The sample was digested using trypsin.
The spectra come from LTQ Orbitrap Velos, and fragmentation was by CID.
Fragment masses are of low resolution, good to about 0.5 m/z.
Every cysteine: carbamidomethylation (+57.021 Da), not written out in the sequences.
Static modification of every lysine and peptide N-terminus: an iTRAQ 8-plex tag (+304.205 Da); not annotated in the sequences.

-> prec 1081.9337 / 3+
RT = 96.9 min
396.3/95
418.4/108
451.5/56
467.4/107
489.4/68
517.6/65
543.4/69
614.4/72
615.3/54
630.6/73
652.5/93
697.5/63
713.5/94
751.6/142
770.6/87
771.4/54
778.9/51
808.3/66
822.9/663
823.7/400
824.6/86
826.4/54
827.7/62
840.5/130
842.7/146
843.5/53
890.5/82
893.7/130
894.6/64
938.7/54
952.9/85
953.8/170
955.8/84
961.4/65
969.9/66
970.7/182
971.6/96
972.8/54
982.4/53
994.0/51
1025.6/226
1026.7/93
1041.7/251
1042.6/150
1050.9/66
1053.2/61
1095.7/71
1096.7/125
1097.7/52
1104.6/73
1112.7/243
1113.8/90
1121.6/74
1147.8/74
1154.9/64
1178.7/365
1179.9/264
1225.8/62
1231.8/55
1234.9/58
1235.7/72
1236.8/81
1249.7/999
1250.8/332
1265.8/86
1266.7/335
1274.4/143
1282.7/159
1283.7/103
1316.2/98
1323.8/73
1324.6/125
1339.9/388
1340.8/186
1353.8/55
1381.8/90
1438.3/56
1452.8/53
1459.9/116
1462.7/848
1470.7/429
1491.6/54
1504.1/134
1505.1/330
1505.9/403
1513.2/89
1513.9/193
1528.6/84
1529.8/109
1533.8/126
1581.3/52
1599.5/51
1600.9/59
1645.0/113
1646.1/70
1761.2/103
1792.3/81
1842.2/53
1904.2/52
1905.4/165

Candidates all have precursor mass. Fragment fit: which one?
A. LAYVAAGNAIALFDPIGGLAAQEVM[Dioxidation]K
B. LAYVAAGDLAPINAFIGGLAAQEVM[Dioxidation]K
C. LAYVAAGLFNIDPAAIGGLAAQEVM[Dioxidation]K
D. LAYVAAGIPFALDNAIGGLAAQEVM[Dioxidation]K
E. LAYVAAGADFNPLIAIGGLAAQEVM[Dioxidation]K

Pick B, LAYVAAGDLAPINAFIGGLAAQEVM[Dioxidation]K. Matching the b and y ions to the spectrum gives 20 for A, 25 for B, 22 for C, 22 for D and 21 for E.

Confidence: strong
Peak assignments:
418.4	b_1
451.5	y_1
489.4	b_2
614.4	y_2
652.5	b_3
713.5	y_3
751.6	b_4
822.9	b_14^2+ or b_5
842.7	y_4
843.5	y_4 isotope
893.7	b_6
894.6	b_6 isotope
970.7	y_5
971.6	y_5 isotope
1041.7	y_6
1042.6	y_6 isotope
1095.7	y_7-17
1112.7	y_7
1113.8	y_7 isotope
1147.8	y_19^2+
1178.7	b_9
1179.9	b_9 isotope
1225.8	y_8
1231.8	b_10-18
1249.7	b_10
1250.8	b_10 isotope
1265.8	y_9-17
1282.7	y_9
1283.7	y_9 isotope
1316.2	b_24^2+
1339.9	y_10
1340.8	y_10 isotope
1452.8	y_11
1459.9	b_12
1645.0	b_14
1646.1	b_14 isotope
1792.3	b_15
1905.4	b_16